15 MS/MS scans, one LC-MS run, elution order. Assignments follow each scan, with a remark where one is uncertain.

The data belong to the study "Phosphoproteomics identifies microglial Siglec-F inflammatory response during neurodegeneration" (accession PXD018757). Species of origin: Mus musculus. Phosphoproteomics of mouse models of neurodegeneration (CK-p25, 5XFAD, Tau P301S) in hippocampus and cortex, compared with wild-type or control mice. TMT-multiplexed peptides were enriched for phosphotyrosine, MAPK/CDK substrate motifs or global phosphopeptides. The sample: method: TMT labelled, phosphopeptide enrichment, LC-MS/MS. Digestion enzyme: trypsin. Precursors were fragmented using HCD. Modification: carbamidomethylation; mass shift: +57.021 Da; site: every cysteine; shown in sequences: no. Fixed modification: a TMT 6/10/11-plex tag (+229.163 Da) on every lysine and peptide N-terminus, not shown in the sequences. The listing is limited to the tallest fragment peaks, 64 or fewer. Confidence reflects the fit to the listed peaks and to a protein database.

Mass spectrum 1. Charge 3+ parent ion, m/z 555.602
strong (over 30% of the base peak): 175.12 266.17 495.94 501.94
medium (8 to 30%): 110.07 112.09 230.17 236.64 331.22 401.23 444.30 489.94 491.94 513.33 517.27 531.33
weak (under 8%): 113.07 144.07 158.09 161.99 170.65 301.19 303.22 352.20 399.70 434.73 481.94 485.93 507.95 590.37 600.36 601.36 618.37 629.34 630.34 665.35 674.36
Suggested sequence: TLSSSS[Phospho]M[Oxidation]DLSRR (possible, 40%); or TLSSS[Phospho]SM[Oxidation]DLSRR (unlikely, 35%); or TLS[Phospho]SSSM[Oxidation]DLSRR (unlikely, 15%); or TLSS[Phospho]SSM[Oxidation]DLSRR (unlikely, 5%)
Too few site-determining ions to place the modification firmly.
Annotated peaks (first sequence): {"175.12": "y1", "266.17": "y4++", "331.22": "b1", "444.30": "b2", "531.33": "b3", "618.37": "b4", "158.09": "y1-NH3", "401.23": "y3-NH3", "629.34": "y5-NH3", "513.33": "b3-H2O", "600.36": "b4-H2O", "303.22": "a1", "590.37": "a4", "112.09": "Imm-R-NH3", "230.17": "tag ion"}

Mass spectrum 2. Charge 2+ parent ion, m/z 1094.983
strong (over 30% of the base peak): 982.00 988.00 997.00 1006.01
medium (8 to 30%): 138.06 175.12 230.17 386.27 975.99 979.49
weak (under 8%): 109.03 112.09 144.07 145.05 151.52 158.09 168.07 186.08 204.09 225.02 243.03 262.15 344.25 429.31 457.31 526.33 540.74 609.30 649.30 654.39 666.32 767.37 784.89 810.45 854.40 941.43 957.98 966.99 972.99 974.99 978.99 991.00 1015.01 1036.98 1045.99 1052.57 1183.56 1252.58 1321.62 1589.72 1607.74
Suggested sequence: RAS[Phospho]QSS[Phospho]LESSTGPSYSR (likely, 75%); or RAS[Phospho]QS[Phospho]SLESSTGPSYSR (unlikely, 15%); or RASQS[Phospho]S[Phospho]LESSTGPSYSR (unlikely, 10%)
Too few site-determining ions to place the modification firmly.
Annotated peaks (first sequence): {"175.12": "y1", "262.15": "y2", "609.30": "y5", "666.32": "y6", "767.37": "y7", "854.40": "y8", "941.43": "y9", "1183.56": "y11", "386.27": "b1", "457.31": "b2", "158.09": "y1-NH3", "649.30": "y6-NH3", "1252.58": "y12-H3PO4", "526.33": "b3-H3PO4", "654.39": "b4-H3PO4", "429.31": "a2", "1045.99": "precursor-H3PO4++", "112.09": "Imm-R-NH3", "230.17": "tag ion"}

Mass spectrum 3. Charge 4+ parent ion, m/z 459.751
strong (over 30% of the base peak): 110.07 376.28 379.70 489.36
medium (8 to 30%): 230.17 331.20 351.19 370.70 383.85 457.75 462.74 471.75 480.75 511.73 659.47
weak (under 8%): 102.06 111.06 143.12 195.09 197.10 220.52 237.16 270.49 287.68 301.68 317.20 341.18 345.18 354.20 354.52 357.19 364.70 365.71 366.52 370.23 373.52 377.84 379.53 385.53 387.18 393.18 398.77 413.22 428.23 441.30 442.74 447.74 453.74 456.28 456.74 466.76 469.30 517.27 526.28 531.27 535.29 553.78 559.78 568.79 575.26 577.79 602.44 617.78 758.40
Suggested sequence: SRESS[Phospho]PSHGLLK (likely, 75%); or SRES[Phospho]SPSHGLLK (unlikely, 25%)
Too few site-determining ions to place the modification firmly.
Annotated peaks (first sequence): {"376.28": "y1", "489.36": "y2", "602.44": "y3", "659.47": "y4", "398.77": "y5++", "317.20": "b1", "237.16": "b2++", "301.68": "b3++", "393.18": "b8+++", "617.78": "b9++", "456.28": "b2-NH3", "758.40": "b5-H3PO4", "379.70": "b5-H3PO4++", "428.23": "b6-H3PO4++", "471.75": "b7-H3PO4++", "511.73": "b7-H2O++", "568.79": "b9-H3PO4++", "195.09": "int(HG)", "102.06": "Imm-E", "110.07": "Imm-H", "230.17": "tag ion"}

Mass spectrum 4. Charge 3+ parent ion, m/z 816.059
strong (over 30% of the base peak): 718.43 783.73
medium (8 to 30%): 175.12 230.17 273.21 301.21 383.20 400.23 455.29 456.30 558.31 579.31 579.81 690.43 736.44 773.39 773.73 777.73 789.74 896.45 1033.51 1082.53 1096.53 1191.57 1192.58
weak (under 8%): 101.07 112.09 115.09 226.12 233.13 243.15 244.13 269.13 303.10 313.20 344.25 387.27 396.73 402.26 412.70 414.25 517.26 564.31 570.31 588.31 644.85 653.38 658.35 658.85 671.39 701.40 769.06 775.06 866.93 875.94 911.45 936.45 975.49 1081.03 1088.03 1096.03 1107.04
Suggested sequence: ATSS[Phospho]LRQSDGTPYSSAQPQR (possible, 55%); or ATS[Phospho]SLRQSDGTPYSSAQPQR (possible, 40%)
Too few site-determining ions to place the modification firmly.
Annotated peaks (first sequence): {"175.12": "y1", "400.23": "y3", "773.39": "y7", "936.45": "y8", "1033.51": "y9", "517.26": "y9++", "1191.57": "y11", "301.21": "b1", "402.26": "b2", "383.20": "y3-NH3", "558.31": "b4-H3PO4", "671.39": "b5-H3PO4", "414.25": "b6-H3PO4++", "579.31": "b9-H3PO4++", "658.35": "b11-H3PO4++", "273.21": "a1", "101.07": "Imm-Q", "112.09": "Imm-R-NH3", "230.17": "tag ion", "579.81": "b9-H3PO4++ 13C", "658.85": "b11-H3PO4++ 13C", "1192.58": "y11 13C"}

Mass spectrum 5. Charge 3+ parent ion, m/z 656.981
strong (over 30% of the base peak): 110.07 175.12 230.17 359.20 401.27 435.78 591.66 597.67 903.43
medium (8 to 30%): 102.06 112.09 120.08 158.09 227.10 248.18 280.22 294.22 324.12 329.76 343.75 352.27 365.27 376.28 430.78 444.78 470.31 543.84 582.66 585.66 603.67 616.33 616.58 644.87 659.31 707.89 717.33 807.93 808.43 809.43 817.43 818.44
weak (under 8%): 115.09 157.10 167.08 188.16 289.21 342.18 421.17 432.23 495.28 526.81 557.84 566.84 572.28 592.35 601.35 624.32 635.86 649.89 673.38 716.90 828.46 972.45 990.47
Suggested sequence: KVDS[Phospho]PFSSGS[Phospho]PSR (probable, 95%)
Matched intensity: 44%
Order not fixed by the main ion series: S4-S10, P11-S12
Annotated peaks: {"175.12": "y1", "359.20": "y3", "294.22": "b1++", "343.75": "b2++", "401.27": "b3++", "158.09": "y1-NH3", "342.18": "y3-NH3", "572.28": "y6-H3PO4", "659.31": "y7-H3PO4", "903.43": "y9-H3PO4", "435.78": "b4-H3PO4++", "557.84": "b6-H3PO4++", "601.35": "b7-H3PO4++", "644.87": "b8-H3PO4++", "673.38": "b9-H3PO4++", "624.32": "precursor-H3PO4+++", "112.09": "Imm-R-NH3", "120.08": "Imm-F", "230.17": "tag ion"}

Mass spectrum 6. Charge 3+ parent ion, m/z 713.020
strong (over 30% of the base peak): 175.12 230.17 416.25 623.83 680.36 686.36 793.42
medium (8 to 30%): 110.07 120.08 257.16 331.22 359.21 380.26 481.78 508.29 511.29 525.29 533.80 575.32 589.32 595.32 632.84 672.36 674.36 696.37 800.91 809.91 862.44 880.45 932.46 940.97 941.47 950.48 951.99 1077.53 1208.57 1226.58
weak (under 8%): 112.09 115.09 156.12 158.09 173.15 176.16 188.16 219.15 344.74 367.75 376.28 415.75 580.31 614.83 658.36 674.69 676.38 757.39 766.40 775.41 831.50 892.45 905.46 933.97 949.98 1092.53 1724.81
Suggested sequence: EKDMSQS[Phospho]PTSSFVR (confident, 98%)
Matched intensity: 60%
Order not fixed by the main ion series: K2-D3, S11-V13
Annotated peaks: {"175.12": "y1", "508.29": "y4", "595.32": "y5", "696.37": "y6", "793.42": "y7", "359.21": "b1", "831.50": "b3", "416.25": "b3++", "481.78": "b4++", "525.29": "b5++", "589.32": "b6++", "158.09": "y1-NH3", "257.16": "y2-NH3", "775.41": "y7-H2O", "862.44": "y8-H3PO4", "1077.53": "y10-H3PO4", "1208.57": "y11-H3PO4", "580.31": "b6-H2O++", "623.83": "b7-H3PO4++", "672.36": "b8-H3PO4++", "766.40": "b10-H3PO4++", "809.91": "b11-H3PO4++", "331.22": "a1", "680.36": "precursor-H3PO4+++", "112.09": "Imm-R-NH3", "120.08": "Imm-F", "230.17": "tag ion"}

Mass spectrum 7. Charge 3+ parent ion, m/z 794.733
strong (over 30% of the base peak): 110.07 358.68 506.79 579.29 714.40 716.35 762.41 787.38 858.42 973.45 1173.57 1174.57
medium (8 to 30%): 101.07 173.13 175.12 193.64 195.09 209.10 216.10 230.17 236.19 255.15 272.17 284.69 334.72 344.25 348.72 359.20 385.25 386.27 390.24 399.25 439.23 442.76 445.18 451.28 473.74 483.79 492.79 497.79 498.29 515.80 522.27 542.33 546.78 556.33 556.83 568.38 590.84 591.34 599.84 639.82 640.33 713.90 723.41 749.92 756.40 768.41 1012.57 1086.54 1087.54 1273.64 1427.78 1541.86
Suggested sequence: RIS[Phospho]QTSQVSIDAAHGYSPR (confident, 99%)
Matched intensity: 71%
Order not fixed by the main ion series: I2-V8
Annotated peaks: {"175.12": "y1", "272.17": "y2", "359.20": "y3", "522.27": "y4", "579.29": "y5", "716.35": "y6", "358.68": "y6++", "787.38": "y7", "858.42": "y8", "973.45": "y9", "1086.54": "y10", "1173.57": "y11", "386.27": "b1", "193.64": "b1++", "255.15": "y2-NH3", "568.38": "b3-H3PO4", "284.69": "b3-H3PO4++", "348.72": "b4-H3PO4++", "399.25": "b5-H3PO4++", "439.23": "b5-H2O++", "442.76": "b6-H3PO4++", "1012.57": "b7-H3PO4", "506.79": "b7-H3PO4++", "546.78": "b7-H2O++", "556.33": "b8-H3PO4++", "599.84": "b9-H3PO4++", "639.82": "b9-H2O++", "713.90": "b11-H3PO4++", "195.09": "int(HG)", "209.10": "int(AH)", "216.10": "int(SQ)", "445.18": "int(HGYS)", "101.07": "Imm-Q", "110.07": "Imm-H", "230.17": "tag ion", "556.83": "b8-H3PO4++ 13C", "640.33": "b9-H2O++ 13C", "1087.54": "y10 13C", "1174.57": "y11 13C"}

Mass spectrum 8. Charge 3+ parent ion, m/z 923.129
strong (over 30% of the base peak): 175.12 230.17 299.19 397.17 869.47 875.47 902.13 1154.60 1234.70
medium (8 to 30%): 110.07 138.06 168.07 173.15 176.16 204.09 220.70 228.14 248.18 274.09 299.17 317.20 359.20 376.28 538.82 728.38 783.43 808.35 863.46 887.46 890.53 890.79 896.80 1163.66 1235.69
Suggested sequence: S[Phospho]PSASSLSSM[Oxidation]SSVASSVSSKPSR (likely, 80%); or SPS[Phospho]ASSLSSM[Oxidation]SSVASSVSSKPSR (unlikely, 5%); or something unlisted (unlikely, 15%)
Too few site-determining ions to place the modification firmly.
Annotated peaks (first sequence): {"175.12": "y1", "359.20": "y3", "890.53": "y6", "538.82": "y8++", "1163.66": "y9", "1234.70": "y10", "397.17": "b1", "728.38": "b6-H3PO4", "808.35": "b6-H2O", "230.17": "tag ion"}

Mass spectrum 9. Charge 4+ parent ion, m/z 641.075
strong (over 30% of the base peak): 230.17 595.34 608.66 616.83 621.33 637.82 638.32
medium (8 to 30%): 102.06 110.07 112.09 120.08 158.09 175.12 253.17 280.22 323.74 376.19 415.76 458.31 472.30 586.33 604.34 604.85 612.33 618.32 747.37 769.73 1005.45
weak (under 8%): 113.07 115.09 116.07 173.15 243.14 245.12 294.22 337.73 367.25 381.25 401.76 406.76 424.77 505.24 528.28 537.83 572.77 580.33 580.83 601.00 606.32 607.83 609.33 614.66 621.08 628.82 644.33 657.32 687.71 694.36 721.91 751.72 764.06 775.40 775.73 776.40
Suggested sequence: KSSS[Phospho]LMDIREEELEGGSR (probable, 85%); or KSS[Phospho]SLMDIREEELEGGSR (unlikely, 10%)
Too few site-determining ions to place the modification firmly.
Matched intensity: 56%
Order not fixed by the main ion series: S4-D7, I8-R9, G15-S17
Annotated peaks (first sequence): {"175.12": "y1", "376.19": "y4", "505.24": "y5", "618.32": "y6", "747.37": "y7", "1005.45": "y9", "637.82": "y11++", "294.22": "b1++", "337.73": "b2++", "381.25": "b3++", "644.33": "b7++", "158.09": "y1-NH3", "245.12": "y2-NH3", "572.77": "y10-NH3++", "628.82": "y11-H2O++", "415.76": "b4-H3PO4++", "472.30": "b5-H3PO4++", "537.83": "b6-H3PO4++", "595.34": "b7-H3PO4++", "528.28": "int(IREE)", "102.06": "Imm-E", "112.09": "Imm-R-NH3", "230.17": "tag ion", "638.32": "y11++ 13C"}

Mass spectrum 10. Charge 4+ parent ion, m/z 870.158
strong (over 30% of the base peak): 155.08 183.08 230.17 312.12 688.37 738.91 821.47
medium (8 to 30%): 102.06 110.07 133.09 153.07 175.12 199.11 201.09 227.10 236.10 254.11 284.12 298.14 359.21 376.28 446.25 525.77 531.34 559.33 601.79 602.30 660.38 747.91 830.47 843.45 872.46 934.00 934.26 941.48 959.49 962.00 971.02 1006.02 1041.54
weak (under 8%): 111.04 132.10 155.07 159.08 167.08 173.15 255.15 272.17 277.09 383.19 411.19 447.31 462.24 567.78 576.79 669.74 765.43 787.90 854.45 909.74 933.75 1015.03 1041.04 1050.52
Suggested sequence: ESLEPSSM[Oxidation]EASPEM[Oxidation]HPPTRLS[Phospho]PQQAFPR (likely, 70%); or ESLEPSSM[Oxidation]EASPEM[Oxidation]HPPT[Phospho]RLSPQQAFPR (unlikely, 10%); or ESLEPSSM[Oxidation]EAS[Phospho]PEM[Oxidation]HPPTRLSPQQAFPR (unlikely, 5%)
Too few site-determining ions to place the modification firmly.
Annotated peaks (first sequence): {"175.12": "y1", "272.17": "y2", "843.45": "y7", "787.90": "y13++", "359.21": "b1", "446.25": "b2", "559.33": "b3", "688.37": "b4", "872.46": "b6", "959.49": "b7", "255.15": "y2-NH3", "738.91": "y13-H3PO4++", "854.45": "b6-H2O", "941.48": "b7-H2O", "531.34": "a3", "660.38": "a4", "102.06": "Imm-E", "110.07": "Imm-H", "230.17": "tag ion"}

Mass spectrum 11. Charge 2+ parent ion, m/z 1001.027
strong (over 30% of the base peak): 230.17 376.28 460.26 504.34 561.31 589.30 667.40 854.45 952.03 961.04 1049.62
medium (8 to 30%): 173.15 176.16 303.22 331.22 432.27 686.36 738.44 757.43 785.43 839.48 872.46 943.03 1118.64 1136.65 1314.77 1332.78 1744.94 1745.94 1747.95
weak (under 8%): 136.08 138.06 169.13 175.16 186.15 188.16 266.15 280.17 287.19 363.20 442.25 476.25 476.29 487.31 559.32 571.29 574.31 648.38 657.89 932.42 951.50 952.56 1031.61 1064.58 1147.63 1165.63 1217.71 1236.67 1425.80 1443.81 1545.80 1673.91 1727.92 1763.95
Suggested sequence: TEEPVS[Phospho]PLTAYQK (confident, 99%)
Matched intensity: 76%
Order not fixed by the main ion series: P7-L8
Annotated peaks: {"376.28": "y1", "504.34": "y2", "667.40": "y3", "738.44": "y4", "839.48": "y5", "1049.62": "y7", "331.22": "b1", "460.26": "b2", "589.30": "b3", "686.36": "b4", "785.43": "b5", "487.31": "y2-NH3", "1031.61": "y7-H2O", "1118.64": "y8-H3PO4", "1217.71": "y9-H3PO4", "1314.77": "y10-H3PO4", "657.89": "y10-H3PO4++", "1443.81": "y11-H3PO4", "442.25": "b2-H2O", "571.29": "b3-H2O", "854.45": "b6-H3PO4", "951.50": "b7-H3PO4", "1064.58": "b8-H3PO4", "1165.63": "b9-H3PO4", "1236.67": "b10-H3PO4", "303.22": "a1", "432.27": "a2", "561.31": "a3", "757.43": "a5", "952.03": "precursor-H3PO4++", "136.08": "Imm-Y", "230.17": "tag ion"}

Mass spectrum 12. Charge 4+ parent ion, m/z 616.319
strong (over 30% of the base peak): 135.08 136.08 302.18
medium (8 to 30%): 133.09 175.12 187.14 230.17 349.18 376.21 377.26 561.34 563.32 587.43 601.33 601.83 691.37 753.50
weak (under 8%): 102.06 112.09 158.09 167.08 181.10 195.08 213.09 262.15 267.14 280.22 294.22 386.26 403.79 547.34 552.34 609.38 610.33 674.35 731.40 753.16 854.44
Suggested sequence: KPS[Phospho]PPSSLEM[Oxidation]YQTLSSR (probable, 90%); or KPSPPSS[Phospho]LEM[Oxidation]YQTLSSR (unlikely, 5%)
Too few site-determining ions to place the modification firmly.
Matched intensity: 49%
Order not fixed by the main ion series: P2-S7, L8-E9, T13-L14
Annotated peaks (first sequence): {"175.12": "y1", "262.15": "y2", "349.18": "y3", "563.32": "y5", "691.37": "y6", "854.44": "y7", "587.43": "b1", "294.22": "b1++", "610.33": "b7++", "731.40": "b9++", "158.09": "y1-NH3", "674.35": "y6-NH3", "753.50": "b3-H3PO4", "377.26": "b3-H3PO4++", "561.34": "b7-H3PO4++", "601.33": "b7-H2O++", "102.06": "Imm-E", "112.09": "Imm-R-NH3", "136.08": "Imm-Y", "230.17": "tag ion", "601.83": "b7-H2O++ 13C"}

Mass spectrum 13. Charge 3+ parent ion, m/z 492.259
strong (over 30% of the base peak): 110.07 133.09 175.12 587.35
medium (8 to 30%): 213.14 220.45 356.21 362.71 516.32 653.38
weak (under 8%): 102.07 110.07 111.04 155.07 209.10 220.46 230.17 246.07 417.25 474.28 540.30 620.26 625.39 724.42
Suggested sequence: GS[Phospho]PSLHAVLER (confident, 98%)
Matched intensity: 75%
Order not fixed by the main ion series: G1-L5, L9-E10
Annotated peaks: {"175.12": "y1", "417.25": "y3", "516.32": "y4", "587.35": "y5", "724.42": "y6", "362.71": "y6++", "356.21": "b2-H3PO4", "540.30": "b4-H3PO4", "620.26": "b4-H2O", "653.38": "b5-H3PO4", "209.10": "int(HA)", "110.07": "Imm-H", "230.17": "tag ion"}

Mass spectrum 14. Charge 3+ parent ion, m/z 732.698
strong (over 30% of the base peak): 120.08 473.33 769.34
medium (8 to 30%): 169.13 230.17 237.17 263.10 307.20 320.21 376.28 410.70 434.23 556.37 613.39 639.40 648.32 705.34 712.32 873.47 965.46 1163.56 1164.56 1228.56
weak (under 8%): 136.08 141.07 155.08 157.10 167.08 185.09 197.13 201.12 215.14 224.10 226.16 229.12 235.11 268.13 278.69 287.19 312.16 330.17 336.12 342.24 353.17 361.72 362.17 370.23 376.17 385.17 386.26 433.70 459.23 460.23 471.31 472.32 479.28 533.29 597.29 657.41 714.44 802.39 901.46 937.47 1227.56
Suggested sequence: GM[Oxidation]YDGPVFDLTTT[Phospho]PK (confident, 98%)
Matched intensity: 77%
Order not fixed by the main ion series: P6-V7, F8-D9, L10-T13
Annotated peaks: {"376.28": "y1", "473.33": "y2", "237.17": "y2++", "287.19": "b1", "434.23": "b2", "597.29": "b3", "712.32": "b4", "769.34": "b5", "965.46": "b7", "1227.56": "b9", "556.37": "y3-H3PO4", "278.69": "y3-H3PO4++", "657.41": "y4-H3PO4", "370.23": "b2-CH4SO", "533.29": "b3-CH4SO", "648.32": "b4-CH4SO", "705.34": "b5-CH4SO", "802.39": "b6-CH4SO", "901.46": "b7-CH4SO", "1163.56": "b9-CH4SO", "937.47": "a7", "155.08": "int(GP)", "169.13": "int(PV-CO)", "197.13": "int(PV)", "201.12": "int(DL-CO)", "215.14": "int(LT)", "229.12": "int(DL)", "235.11": "int(FD-CO)", "263.10": "int(FD)", "312.16": "int(DLT-H2O)", "330.17": "int(DLT)", "336.12": "int(YDG)", "362.17": "int(VFD)", "459.23": "int(PVFD)", "120.08": "Imm-F", "136.08": "Imm-Y", "230.17": "tag ion", "1164.56": "b9-CH4SO 13C"}

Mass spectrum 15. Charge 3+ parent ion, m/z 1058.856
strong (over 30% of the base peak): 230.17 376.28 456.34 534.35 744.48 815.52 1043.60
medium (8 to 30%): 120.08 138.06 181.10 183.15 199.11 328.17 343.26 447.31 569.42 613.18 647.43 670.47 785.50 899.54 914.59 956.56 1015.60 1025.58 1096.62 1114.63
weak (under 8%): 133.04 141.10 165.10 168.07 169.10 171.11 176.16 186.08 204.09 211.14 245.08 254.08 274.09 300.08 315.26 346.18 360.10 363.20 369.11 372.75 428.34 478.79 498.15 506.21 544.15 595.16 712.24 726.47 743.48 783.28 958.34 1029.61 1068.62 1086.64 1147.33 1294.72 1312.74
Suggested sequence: LILTDNGSAPTFCS[Phospho]DDEDVAPLSAK (probable, 85%); or LILTDNGSAPT[Phospho]FCSDDEDVAPLSAK (unlikely, 15%)
Too few site-determining ions to place the modification firmly.
Matched intensity: 86%
Order not fixed by the main ion series: P10-T11, F12-E17
Annotated peaks (first sequence): {"376.28": "y1", "447.31": "y2", "534.35": "y3", "647.43": "y4", "744.48": "y5", "372.75": "y5++", "815.52": "y6", "914.59": "y7", "1029.61": "y8", "343.26": "b1", "456.34": "b2", "569.42": "b3", "670.47": "b4", "785.50": "b5", "899.54": "b6", "956.56": "b7", "1043.60": "b8", "1114.63": "b9", "1312.74": "b11", "726.47": "y5-H2O", "1025.58": "b8-H2O", "1096.62": "b9-H2O", "1294.72": "b11-H2O", "315.26": "a1", "428.34": "a2", "1015.60": "a8", "1086.64": "a9", "141.10": "int(AP-CO)", "169.10": "int(AP)", "171.11": "int(VA)", "181.10": "int(PT-H2O)", "183.15": "int(PL-CO)", "199.11": "int(PT)", "211.14": "int(PL)", "245.08": "int(DE)", "328.17": "int(PTF-H2O)", "346.18": "int(PTF)", "360.10": "int(DDE)", "506.21": "int(PTFC)", "120.08": "Imm-F", "133.04": "Imm-C(cam)", "230.17": "tag ion"}